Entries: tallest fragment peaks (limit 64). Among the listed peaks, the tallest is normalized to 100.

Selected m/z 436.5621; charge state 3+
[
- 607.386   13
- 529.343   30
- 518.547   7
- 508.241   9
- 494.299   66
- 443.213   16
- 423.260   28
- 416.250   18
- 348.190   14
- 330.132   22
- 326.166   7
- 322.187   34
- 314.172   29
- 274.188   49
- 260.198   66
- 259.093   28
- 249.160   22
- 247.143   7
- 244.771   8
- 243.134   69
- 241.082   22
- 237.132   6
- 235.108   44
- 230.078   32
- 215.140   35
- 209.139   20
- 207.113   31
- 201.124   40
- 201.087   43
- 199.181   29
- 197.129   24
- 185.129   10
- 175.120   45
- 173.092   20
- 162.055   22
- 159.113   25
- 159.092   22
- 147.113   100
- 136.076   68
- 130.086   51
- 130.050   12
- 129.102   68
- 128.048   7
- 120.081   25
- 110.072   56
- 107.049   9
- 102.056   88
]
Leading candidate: LEAEEEIAYIK (50%); or IEAEEEIAYIK (50%)
Leucine and isoleucine cannot be told apart here.
Neutral mass: 1306.664 Da
Annotation for the first candidate: 102.056 (imm(E)); 129.102 (y(1)-H2O); 130.086 (y(1)-NH3); 136.076 (imm(Y)); 147.113 (y(1)); 215.140 (a(2)); 243.134 (b(2)); 260.198 (y(2)); 314.172 (b(3)); 330.132 (int EAE); 348.190 (int IAY); 423.260 (y(3)); 443.213 (b(4)); 494.299 (y(4)); 607.386 (y(5))

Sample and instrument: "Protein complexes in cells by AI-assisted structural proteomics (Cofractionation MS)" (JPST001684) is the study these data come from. In terms of species, the sample is from Bacillus subtilis subsp. subtilis str. 168. Conditions of this sample: strain: 168. The enzyme used for digestion was trypsin. The spectra were recorded on Q Exactive.